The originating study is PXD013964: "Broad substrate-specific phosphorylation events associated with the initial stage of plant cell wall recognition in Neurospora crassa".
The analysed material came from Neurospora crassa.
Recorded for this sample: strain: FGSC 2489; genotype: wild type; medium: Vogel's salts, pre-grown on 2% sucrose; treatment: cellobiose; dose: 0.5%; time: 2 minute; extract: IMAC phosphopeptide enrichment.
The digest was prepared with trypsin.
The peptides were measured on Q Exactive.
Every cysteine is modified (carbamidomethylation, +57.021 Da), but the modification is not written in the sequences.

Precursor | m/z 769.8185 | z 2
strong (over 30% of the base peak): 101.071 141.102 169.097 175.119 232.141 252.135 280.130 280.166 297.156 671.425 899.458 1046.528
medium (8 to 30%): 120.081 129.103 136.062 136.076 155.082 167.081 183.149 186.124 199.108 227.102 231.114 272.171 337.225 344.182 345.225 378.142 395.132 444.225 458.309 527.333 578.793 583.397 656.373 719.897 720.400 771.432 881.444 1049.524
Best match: S[Phospho]VQFENES[Phospho]LLGR
P(correct): 0.99
Elemental formula: C59H97N17O27P2; Backbone bonds with an ion: 5 of 11; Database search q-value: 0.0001; From protein: Vacuolar amino acid transporter 1 (NCU06231, Q7SBS4); Protein's organism: Neurospora crassa; Observed mass: 1537.622 Da; Order not shown by the fragments: S1-Q3, F4-S8
Fragment annotation: y1 +R (175.119) | y2 +G (232.141) | y3 +L (345.225) | y4 +L (458.309) | b3 +S[Phospho]VQ (395.132) | y5-H3PO4 (527.333) | y6-H3PO4 (656.373) | y8-H3PO4 (899.458) | y9-H3PO4 (1046.528) | b2-H3PO4 (169.097) | b3-H3PO4 (297.156) | b4-H3PO4 (444.225) | Q immonium (101.071) | F immonium (120.081)